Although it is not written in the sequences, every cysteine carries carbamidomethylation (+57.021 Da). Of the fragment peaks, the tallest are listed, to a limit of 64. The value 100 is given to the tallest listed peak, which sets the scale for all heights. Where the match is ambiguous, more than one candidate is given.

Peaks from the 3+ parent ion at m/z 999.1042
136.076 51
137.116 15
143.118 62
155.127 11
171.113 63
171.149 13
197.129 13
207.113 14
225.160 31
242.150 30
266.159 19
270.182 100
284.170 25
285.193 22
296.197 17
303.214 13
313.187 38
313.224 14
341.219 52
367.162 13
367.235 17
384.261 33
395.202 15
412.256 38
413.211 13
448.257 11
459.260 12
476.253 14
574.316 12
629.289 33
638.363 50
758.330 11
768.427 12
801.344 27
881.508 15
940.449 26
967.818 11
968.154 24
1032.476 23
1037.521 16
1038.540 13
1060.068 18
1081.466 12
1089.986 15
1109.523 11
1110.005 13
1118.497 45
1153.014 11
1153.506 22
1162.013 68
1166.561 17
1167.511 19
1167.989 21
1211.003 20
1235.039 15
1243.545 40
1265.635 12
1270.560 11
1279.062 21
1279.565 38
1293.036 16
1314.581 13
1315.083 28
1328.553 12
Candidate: GLVAAYSGDS(+79.97)DNEEELVER(+10.01)LESEEEK(+8.01)
Probability: 99%
Mods: phosphorylation on S10, a heavy SILAC label on R19 and a heavy SILAC label on K26; Explained intensity: 65%; Bonds covered: 15 of 25; Protein match: RNA-binding protein 5 (RBM5, P52756); Protein positions: 615-640; Order not fixed by the main ion series: G1-L2, S7-D9, S10-D11, N12-L16, R19-L20, S22-E23
What each peak is: 136.076 -> imm(Y), 137.116 -> y1-H2O, 143.118 -> a2, 155.127 -> y1, 171.113 -> b2, 207.113 -> y3++, 242.150 -> int VAA, 266.159 -> y2-H2O, 270.182 -> b3, 284.170 -> y2, 313.224 -> a4, 341.219 -> b4, 384.261 -> a5, 395.202 -> y3-H2O, 412.256 -> b5, 413.211 -> y3, 629.289 -> y5, 758.330 -> y6, 940.449 -> y15++, 1032.476 -> y17-H3PO4++, 1037.521 -> y8, 1038.540 -> y8 iso1, 1081.466 -> y17++, 1089.986 -> y18-H3PO4++, 1118.497 -> y19-H3PO4++, 1162.013 -> y20-H3PO4++, 1166.561 -> y9, 1211.003 -> y20++, 1243.545 -> y21-H3PO4++, 1265.635 -> y10, 1279.062 -> y22-H3PO4++, 1279.565 -> y22-H3PO4++ iso1, 1314.581 -> y23-H3PO4++, 1315.083 -> y23-H3PO4++ iso1

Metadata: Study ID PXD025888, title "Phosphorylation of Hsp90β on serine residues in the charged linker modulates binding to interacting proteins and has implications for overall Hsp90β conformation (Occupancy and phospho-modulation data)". The sample originates from Homo sapiens. The instrument in this experiment was Orbitrap Fusion.